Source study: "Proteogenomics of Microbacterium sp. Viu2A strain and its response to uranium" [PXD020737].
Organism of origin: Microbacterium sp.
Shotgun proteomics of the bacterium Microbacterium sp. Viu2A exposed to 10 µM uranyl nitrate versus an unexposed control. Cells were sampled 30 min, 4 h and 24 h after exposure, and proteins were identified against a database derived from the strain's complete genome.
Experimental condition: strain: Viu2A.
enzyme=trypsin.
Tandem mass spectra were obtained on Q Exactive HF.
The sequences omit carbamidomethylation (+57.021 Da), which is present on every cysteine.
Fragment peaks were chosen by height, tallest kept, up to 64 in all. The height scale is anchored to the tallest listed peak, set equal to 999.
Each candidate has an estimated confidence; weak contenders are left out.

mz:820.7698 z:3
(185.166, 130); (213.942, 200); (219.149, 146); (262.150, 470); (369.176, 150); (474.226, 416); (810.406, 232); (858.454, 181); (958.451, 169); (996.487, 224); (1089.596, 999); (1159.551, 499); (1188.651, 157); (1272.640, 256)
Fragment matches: 1089.60 is y10, 1188.65 is y11, 810.41 is b7, 996.49 is b8, 1159.55 is b9, 1272.64 is b10, 369.18 is int. VPDG
Proposed sequence: VRDDQPVWYLVPDGVVQYIAK - fairly high
Calculated mass: 2459.2849 Da; Precursor mass error: +1.1 ppm; Cleavages seen: 5 of 20; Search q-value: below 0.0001; Protein: Probable nicotinate-nucleotide adenylyltransferase (nadD, A0A4Y4B385); Residues: 173-193; Order taken from the database: V1-V7, P12-K21